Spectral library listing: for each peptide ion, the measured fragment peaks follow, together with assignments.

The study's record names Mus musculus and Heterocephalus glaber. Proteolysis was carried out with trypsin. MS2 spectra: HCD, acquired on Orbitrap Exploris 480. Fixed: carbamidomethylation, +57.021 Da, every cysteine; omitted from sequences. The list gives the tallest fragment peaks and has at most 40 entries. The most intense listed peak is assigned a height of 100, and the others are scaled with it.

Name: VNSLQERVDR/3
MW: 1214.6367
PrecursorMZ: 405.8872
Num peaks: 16
113.362 11
157.469 10
169.100 11
175.119 25 y1
190.722 11
214.118 12 b2
227.938 100
239.841 11
401.716 14 y6^2
458.253 21 y7^2
501.770 69 y8^2
550.281 40 y9-17^2
552.301 11
558.792 79 y9^2
785.389 15 y6-17
969.580 11
Match confidence: 0.99

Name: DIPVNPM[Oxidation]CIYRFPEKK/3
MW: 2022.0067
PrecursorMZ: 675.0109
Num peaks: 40
129.102 17 y1-18
147.113 14 y1
169.134 51
175.120 19
187.144 12
197.129 28
201.123 87 a2
227.938 100
229.118 11 b2
275.208 22 y2
311.172 31 int(PVN)
382.184 11
414.213 9
577.636 10
598.973 31 y14^3
637.823 8
657.350 11
658.334 34
669.829 11
670.312 10
694.345 8 y10^2
710.869 42
742.875 61 y11^2
759.384 8
767.898 26 y12-64^2
768.397 27 y12-64^2+i
799.897 58 y12^2
836.391 8
849.434 18 y13^2
854.922 11
865.955 13 y14-64^2
866.464 23 y14-64^2+i
897.954 29 y14^2
967.525 8 y7
1210.525 13
1240.655 11 y9
1356.663 8
1420.754 12
1484.740 8 y11
1828.349 7
Match confidence: 0.99

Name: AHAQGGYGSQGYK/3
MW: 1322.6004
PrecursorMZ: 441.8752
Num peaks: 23
110.071 9 imm(H)
129.102 15 y1-18
136.076 100 imm(Y)
147.113 12 y1
153.963 8
192.077 8
209.103 21 b2
227.937 55
265.207 7
272.174 12
280.141 7 b3
310.181 8
367.195 21 y3
465.215 13 b5
478.234 11 y4-17
494.250 12 a6
495.256 12 y4
505.211 10 b6-17
522.243 55 b6
582.294 21 y5
621.302 13 y6-18
622.286 9 y6-17
639.309 58 y6
Match confidence: 0.99

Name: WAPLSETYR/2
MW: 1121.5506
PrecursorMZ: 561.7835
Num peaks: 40
110.072 3
129.102 17
130.065 24
132.083 3
136.076 8 imm(Y)
158.097 15
159.091 18 imm(W)
168.078 2
170.060 7
175.119 6 y1
183.150 31 int(PL-28)
185.108 5
187.087 3
211.145 13 int(PL)
213.103 7
227.928 9
227.960 8
230.129 21 a2
233.129 6
235.122 2
236.438 2
241.098 14
258.125 10 b2
261.123 8
266.166 2
375.805 2
424.222 5 y7-18^2
433.225 34 y7^2
439.231 9 y3
517.263 2
555.323 3
568.275 6 y4
655.306 77 y5
741.391 3
768.389 39 y6
848.428 4
865.231 4
865.444 100 y7
936.477 14 y8
1064.726 3
Match confidence: 0.99

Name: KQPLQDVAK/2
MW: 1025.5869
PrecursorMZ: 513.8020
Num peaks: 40
129.102 60 y1-18
129.114 5
130.087 4 y1-17
136.076 4
147.113 9 y1
175.120 4
183.150 4
186.609 3
191.119 3
205.098 9
205.918 3
218.151 6 y2
219.117 5
222.124 11
227.933 20
227.963 6
232.144 3
239.150 24 b2-18
240.134 19 b2-17
244.093 3 int(QD)
257.161 9 b2
272.171 4
317.219 9 y3
339.205 10 int(QPL)
385.726 5 y7^2
432.246 7 y4
440.749 6 b8^2
454.231 24 int(PLQD)
496.281 5
525.301 5
553.297 17 int(PLQDV)
560.305 5 y5
585.333 4
624.340 10 int(PLQDVA)
673.391 9 y6
675.347 3
770.442 100 y7
780.369 10
880.481 4
881.470 7 y8-17
Match confidence: 0.99